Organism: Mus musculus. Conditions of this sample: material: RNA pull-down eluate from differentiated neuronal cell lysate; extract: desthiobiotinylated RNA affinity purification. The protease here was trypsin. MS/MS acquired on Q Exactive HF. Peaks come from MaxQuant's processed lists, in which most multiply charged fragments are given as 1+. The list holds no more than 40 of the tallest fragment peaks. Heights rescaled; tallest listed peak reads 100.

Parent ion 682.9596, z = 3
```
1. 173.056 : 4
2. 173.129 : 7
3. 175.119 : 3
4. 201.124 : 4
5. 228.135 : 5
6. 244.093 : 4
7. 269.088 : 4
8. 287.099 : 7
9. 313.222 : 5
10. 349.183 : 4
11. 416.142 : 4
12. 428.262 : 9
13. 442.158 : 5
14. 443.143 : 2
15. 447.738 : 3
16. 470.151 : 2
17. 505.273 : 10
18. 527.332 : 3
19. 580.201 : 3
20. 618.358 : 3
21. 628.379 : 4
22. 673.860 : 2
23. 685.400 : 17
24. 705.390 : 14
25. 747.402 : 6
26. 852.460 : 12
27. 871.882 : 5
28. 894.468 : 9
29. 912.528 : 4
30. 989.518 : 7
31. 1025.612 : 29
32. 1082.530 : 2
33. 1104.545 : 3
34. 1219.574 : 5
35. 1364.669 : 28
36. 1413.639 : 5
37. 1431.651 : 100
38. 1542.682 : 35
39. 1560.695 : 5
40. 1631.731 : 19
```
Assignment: DGNEAEPDDDHFSIGVSSR, 99%
PTMs: none | Formula: C83H123N25O36 | Calculated mass: 2045.8563 Da | Mass error: +0.3 ppm | Bonds covered: 14 of 18 | Observed mass: 2045.857 Da | Order taken from the database: D1-G2, P7-D8, G15-V16
Annotation: 175.119 y1; 349.183 y3; 505.273 y5; 618.358 y6; 705.390 y7; 852.460 y8; 989.518 y9; 1104.545 y10; 1219.574 y11; 1431.651 y13; 1560.695 y14; 1631.731 y15; 173.056 b2; 287.099 b3; 416.142 b4; 1413.639 y13-H2O; 1542.682 y14-H2O; 871.882 y16-H2O++; 269.088 b3-H2O; 470.151 b5-NH3; 173.129 SI-CO internal; 201.124 SI internal; 244.093 NE internal; 443.143 PDDD internal; 580.201 PDDDH internal